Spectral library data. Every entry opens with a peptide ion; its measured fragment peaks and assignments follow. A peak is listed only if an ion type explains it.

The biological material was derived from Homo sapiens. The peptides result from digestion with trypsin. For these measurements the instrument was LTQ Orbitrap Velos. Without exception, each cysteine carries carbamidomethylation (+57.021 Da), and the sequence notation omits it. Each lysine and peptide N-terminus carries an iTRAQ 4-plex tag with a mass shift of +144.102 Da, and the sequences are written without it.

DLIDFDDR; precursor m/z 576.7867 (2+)
112.09   5 immonium R-NH3
120.08   12 immonium F
145.11   5 whole tag
157.11   3 y1-H2O
158.09   15 y1-NH3
175.12   80 y1
201.12   9 int ID-CO
229.12   8 int ID
235.11   11 int DF-CO
260.14   79 b1
263.10   7 int DF
272.14   3 y2-H2O
273.12   18 y2-NH3
290.15   100 y2
342.20   3 int LID
345.23   13 a2
373.22   32 b2
378.13   5 int DFD
388.15   6 y3-NH3
405.17   3 y3
458.31   8 a3
486.31   8 b3
535.21   4 y4-NH3
552.24   23 y4
601.33   21 b4
667.27   7 y5
780.35   4 y6
893.44   5 y7
Certainty: 99%

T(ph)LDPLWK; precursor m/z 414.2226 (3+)
145.11   15 whole tag
159.09   32 immonium W
230.64   20 y2-NH3++
291.22   68 y1
326.12   7 b1
341.23   9 b2-H3PO4
456.26   40 b3-H3PO4
460.27   15 y2-NH3
477.29   100 y2
553.31   7 b4-H3PO4
554.23   97 b3
651.29   12 b4
Certainty: 99%

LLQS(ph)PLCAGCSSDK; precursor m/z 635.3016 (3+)
133.04   64 immonium C(cam)
145.11   9 whole tag
204.08   19 int CA-CO
218.06   6 int GC
232.08   14 int CA
258.19   9 b1
289.10   20 int CAG
291.22   94 y1
370.67   8 y5++
371.28   18 b2
406.24   29 y2
493.27   56 y3
499.34   41 b3
562.30   10 y4-H2O
568.36   100 b4-H3PO4
580.31   94 y4
665.41   38 b5-H3PO4
740.34   26 y5
778.50   37 b6-H3PO4
797.36   60 y6
848.48   7 a6
868.40   32 y7
876.47   17 b6
1028.43   7 y8
Certainty: 99%

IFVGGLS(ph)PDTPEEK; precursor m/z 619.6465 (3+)
199.11   13 int TP
213.09   12 int PD
227.10   14 int PE
258.19   15 b1
291.22   51 y1
314.13   8 int PDT
323.68   78 y4++
365.20   8 y5-H2O++
374.20   10 y5++
402.25   18 y2-H2O
405.26   23 b2
420.26   48 y2
476.34   10 a3
504.33   23 b3
531.29   18 y3-H2O
549.30   34 y3
561.35   22 b4
646.35   100 y4
747.40   12 y5
800.48   18 b7-H3PO4
844.42   13 y6-H2O
Certainty: 99%

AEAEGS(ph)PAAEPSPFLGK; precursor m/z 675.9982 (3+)
145.11   23 whole tag
291.22   75 y1
348.24   66 y2
353.23   59 y5++
461.32   61 y3
545.27   26 b4
608.39   21 y4
670.33   24 precursor-NH3+++
671.31   100 b6-H3PO4
705.44   62 y5
839.40   19 b8-H3PO4
889.53   48 y7
Certainty: 99%

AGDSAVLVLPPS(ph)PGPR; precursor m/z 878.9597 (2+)
145.11   19 whole tag
175.12   6 y1
188.15   11 a1
216.15   15 b1
255.15   16 y2-NH3
272.17   8 y2
273.17   6 b2
388.20   100 b3
409.22   12 y4-NH3
426.25   90 y4
447.23   7 a4
457.22   21 b4-H2O
475.23   42 b4
495.27   19 y5-H3PO4
500.26   6 y9++
518.27   22 a5
528.25   41 b5-H2O
546.26   77 b5
592.32   11 y6-H3PO4
617.34   17 a6
645.33   76 b6
689.37   22 y7-H3PO4
758.42   40 b7
802.45   20 y8-H3PO4
857.49   10 b8
901.52   13 y9-H3PO4
1014.61   12 y10-H3PO4
Certainty: 99%